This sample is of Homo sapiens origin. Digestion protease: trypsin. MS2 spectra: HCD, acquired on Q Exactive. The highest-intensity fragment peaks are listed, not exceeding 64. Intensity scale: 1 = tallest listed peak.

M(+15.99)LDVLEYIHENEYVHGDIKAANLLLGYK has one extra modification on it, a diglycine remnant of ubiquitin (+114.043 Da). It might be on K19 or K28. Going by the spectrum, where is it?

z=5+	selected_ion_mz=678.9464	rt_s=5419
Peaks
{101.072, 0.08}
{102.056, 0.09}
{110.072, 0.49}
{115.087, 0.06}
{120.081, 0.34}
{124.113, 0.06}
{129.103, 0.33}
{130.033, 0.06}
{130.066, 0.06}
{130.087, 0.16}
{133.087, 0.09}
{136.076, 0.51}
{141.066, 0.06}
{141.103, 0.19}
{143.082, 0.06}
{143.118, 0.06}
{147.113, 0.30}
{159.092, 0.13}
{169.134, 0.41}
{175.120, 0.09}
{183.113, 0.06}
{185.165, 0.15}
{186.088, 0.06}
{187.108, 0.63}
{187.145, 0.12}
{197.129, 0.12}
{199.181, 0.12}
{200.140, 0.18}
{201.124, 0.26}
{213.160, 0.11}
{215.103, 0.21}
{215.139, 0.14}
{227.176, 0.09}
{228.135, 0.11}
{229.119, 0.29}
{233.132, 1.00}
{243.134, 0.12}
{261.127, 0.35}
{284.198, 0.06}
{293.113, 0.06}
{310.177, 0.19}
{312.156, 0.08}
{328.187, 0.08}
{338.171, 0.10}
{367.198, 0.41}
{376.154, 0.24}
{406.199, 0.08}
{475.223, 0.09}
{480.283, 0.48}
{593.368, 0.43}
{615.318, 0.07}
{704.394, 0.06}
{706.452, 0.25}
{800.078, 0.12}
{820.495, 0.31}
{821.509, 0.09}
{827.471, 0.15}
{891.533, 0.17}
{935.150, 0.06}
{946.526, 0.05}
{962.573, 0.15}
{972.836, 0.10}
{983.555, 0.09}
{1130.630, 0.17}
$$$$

What is seen for y3 at 367.198, y4 at 480.283 and y5 at 593.368 fits K19 and does not fit K28. Site: K19. Peptide: M(+15.99)LDVLEYIHENEYVHGDIK(+114.04)AANLLLGYK.

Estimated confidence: secure, 99%
Peak annotations: 102.056 -> imm(E), 110.072 -> imm(H), 115.087 -> int. AA-CO, 129.103 -> y1-H2O, 130.087 -> y1-NH3, 136.076 -> imm(Y), 143.082 -> int. AA, 147.113 -> y1, 185.165 -> int. VL-CO, 186.088 -> int. AN, 187.108 -> int. DV-CO, 197.129 -> b2-CH4SO, 199.181 -> int. LL-CO, 200.140 -> int. NL-CO, 213.160 -> int. VL, 215.103 -> int. DV, 215.139 -> int. LE-CO, 227.176 -> int. LL, 228.135 -> int. NL, 233.132 -> a2, 243.134 -> int. LE, 261.127 -> b2, 284.198 -> int. LLG, 293.113 -> int. EY, 310.177 -> y2, 312.156 -> b3-CH4SO, 328.187 -> int. LDV, 367.198 -> y3, 376.154 -> b3, 406.199 -> int. LEY, 475.223 -> b4, 480.283 -> y4, 593.368 -> y5, 706.452 -> y6, 800.078 -> y20 3+, 820.495 -> y7, 891.533 -> y8, 935.150 -> y23 3+, 962.573 -> y9, 972.836 -> y24 3+
Apparently also in the isolation window: VEFGVLVSFAYK (2+, m/z 679.87): 229.119 -> b2, 615.318 -> y5, 827.471 -> y7, 983.555 -> y9, 1130.630 -> y10